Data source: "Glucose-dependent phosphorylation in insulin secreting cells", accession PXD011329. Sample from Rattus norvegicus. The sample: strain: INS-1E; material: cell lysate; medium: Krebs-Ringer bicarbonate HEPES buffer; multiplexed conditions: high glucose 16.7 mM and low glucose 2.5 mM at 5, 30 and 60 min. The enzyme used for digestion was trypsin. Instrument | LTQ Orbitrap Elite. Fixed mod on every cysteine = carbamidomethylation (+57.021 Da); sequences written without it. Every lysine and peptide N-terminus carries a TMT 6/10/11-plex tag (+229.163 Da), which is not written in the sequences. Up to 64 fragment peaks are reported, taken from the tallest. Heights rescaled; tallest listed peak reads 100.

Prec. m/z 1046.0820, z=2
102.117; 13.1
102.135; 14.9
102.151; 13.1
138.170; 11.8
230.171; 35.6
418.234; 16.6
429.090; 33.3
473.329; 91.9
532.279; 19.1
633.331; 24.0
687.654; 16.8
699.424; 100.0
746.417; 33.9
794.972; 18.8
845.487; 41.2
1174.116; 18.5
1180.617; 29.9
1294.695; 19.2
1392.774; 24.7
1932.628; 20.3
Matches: {"GMNTLVGYDLVPEPK": "high"}
Molecular formula: C89[13C]8H157N19[15N]2O27S; Theoretical neutral mass: 2090.1488 Da; Bonds covered: 8 of 14; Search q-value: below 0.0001; Observed mass: 2090.149 Da; Residues the ladder does not order: G1-M2, G7-D9, L10-V11, P12-E13, P14-K15
Explained peaks: 699.424 -> y4+ | 473.329 -> y2+ | 845.487 -> b6+ | 230.171 -> cleaved tag | 746.417 -> b5+ | 1180.617 -> b9+ | 1392.774 -> b11+ | 633.331 -> b4+ | 532.279 -> b3+ | 418.234 -> b2+